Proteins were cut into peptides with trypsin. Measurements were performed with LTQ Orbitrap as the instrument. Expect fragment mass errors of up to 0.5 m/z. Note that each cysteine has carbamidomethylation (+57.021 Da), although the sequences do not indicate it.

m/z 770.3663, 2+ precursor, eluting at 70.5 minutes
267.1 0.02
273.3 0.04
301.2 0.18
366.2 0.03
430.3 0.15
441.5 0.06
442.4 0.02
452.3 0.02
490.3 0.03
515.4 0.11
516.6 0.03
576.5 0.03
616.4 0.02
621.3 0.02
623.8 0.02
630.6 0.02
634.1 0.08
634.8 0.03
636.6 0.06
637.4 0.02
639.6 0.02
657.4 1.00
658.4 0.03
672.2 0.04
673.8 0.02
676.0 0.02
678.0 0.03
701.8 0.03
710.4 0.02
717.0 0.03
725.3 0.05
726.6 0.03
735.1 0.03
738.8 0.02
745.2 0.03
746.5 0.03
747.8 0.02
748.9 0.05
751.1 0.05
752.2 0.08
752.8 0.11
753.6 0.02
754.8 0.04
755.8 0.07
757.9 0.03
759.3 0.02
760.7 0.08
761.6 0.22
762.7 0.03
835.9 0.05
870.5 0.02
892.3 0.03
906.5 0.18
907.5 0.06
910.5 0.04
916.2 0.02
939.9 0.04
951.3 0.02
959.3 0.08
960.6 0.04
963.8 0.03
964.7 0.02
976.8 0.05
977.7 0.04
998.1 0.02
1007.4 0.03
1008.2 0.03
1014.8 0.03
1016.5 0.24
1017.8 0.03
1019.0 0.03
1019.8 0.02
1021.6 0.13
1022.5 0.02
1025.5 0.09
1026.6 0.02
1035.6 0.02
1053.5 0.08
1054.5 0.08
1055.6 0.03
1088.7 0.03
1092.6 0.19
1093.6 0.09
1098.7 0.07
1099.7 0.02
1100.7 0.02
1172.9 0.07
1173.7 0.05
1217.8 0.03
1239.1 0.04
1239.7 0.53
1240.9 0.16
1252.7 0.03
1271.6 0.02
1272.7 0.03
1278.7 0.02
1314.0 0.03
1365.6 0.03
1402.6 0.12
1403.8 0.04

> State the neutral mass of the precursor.
1538.718 Da. Working: subtract the proton mass 1.00728 from the m/z, then multiply by 2.

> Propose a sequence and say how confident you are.
HYFADEFDNLIR
P(correct): 0.99

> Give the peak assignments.
a2 273.3; b2 301.2; b3-H2O 430.3; y4 515.4; y4 M+1 516.6; b5-H2O 616.4; b5 634.1; parent-H2O^2+ 761.6; y7 906.5; y7 M+1 907.5; b7 910.5; b8-H2O 1007.4; y8 1021.6; y8 M+1 1022.5; b8 1025.5; b8 M+1 1026.6; y9 1092.6; y9 M+1 1093.6; y10 1239.7; y10 M+1 1240.9; b10 1252.7; b11 1365.6; y11 1402.6; y11 M+1 1403.8

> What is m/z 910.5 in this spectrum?
The ion observed at m/z 910.5 is b7. It represents the first 7 residues (HYFADEF), charge 1+.

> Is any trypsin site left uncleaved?
Zero missed sites.